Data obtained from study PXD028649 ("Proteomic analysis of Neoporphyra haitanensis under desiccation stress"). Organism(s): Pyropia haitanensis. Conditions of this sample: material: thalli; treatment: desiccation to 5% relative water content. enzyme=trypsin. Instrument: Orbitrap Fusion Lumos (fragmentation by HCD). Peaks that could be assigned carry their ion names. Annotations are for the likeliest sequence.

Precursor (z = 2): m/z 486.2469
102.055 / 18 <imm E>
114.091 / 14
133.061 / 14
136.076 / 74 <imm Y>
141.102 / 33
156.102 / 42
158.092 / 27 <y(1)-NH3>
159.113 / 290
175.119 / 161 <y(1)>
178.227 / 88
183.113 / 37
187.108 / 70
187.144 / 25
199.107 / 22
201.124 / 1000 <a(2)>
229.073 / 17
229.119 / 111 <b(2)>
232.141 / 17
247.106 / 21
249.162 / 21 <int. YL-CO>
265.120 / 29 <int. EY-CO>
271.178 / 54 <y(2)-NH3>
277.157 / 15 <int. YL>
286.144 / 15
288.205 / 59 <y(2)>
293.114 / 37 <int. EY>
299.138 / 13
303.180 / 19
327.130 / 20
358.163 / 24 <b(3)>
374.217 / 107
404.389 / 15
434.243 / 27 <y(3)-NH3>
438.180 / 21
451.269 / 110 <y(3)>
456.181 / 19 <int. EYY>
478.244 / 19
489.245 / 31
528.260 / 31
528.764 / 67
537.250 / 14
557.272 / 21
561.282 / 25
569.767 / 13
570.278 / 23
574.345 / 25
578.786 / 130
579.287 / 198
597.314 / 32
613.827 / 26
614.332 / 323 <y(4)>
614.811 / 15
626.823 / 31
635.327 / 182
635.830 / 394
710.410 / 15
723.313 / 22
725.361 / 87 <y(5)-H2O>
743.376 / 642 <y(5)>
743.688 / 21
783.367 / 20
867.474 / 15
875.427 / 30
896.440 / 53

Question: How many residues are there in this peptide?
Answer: 7 residues long.

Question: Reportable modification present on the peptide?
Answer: None.

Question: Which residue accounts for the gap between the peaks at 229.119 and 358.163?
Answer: Spacing 129.044 -> glutamate (E), residue mass 129.043.

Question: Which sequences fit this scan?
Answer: DIEYYLR
Confidence: 0.98

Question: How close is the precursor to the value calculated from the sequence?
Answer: The theoretical m/z is 486.2453, which gives an error of +3.3 ppm.

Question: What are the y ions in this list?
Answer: y1, y2, y3, y4 and y5.